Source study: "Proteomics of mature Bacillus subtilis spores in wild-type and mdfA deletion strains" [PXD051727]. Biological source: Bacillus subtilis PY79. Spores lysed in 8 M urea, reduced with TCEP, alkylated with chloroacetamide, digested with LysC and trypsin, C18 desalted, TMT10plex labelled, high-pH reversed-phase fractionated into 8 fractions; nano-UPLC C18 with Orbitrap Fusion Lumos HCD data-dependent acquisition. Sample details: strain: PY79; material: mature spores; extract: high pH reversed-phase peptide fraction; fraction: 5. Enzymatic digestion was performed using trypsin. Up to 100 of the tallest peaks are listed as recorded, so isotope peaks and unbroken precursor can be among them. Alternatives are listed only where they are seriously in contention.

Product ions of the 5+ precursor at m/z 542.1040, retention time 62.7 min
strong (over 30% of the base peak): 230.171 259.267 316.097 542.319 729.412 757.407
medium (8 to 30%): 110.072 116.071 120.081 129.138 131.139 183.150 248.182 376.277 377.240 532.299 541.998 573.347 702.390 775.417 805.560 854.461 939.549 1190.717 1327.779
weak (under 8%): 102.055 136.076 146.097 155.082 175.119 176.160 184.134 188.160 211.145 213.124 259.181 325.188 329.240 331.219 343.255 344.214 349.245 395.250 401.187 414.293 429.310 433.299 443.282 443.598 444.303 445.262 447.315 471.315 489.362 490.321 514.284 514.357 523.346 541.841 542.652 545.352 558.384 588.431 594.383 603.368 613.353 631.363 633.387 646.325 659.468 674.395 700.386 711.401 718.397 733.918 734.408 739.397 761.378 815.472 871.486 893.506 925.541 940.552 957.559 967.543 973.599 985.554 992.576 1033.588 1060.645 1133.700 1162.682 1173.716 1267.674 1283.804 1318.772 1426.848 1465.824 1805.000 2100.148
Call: (tmt)-ALVDHQVAVVGM(ox)AAAVNPDAGVK(tmt), 90%
Modified residues: a TMT 6/10/11-plex tag on the N-terminus, oxidation on M12 and a TMT 6/10/11-plex tag on K23
Formula: C113[13C]8H202N30[15N]2O35S
Theoretical neutral mass: 2705.4940 Da
Precursor mass error: -3.8 ppm
Share of listed intensity explained: 16%
Backbone bonds with an ion: 6 of 22
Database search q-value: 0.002
Protein match: Phosphate-binding protein PstS (pstS, P46338)
Species: Bacillus subtilis
Precursor neutral mass: 2705.484 Da
Identified fragments:
intact tag: 230.17
reporter: 129.14
y1: 376.28
reporter: 131.14
immonium H: 110.07
b9: 1162.68
b11: 1318.77
y3-H2O: 514.36
b6: 893.51
b7: 992.58
b2: 414.29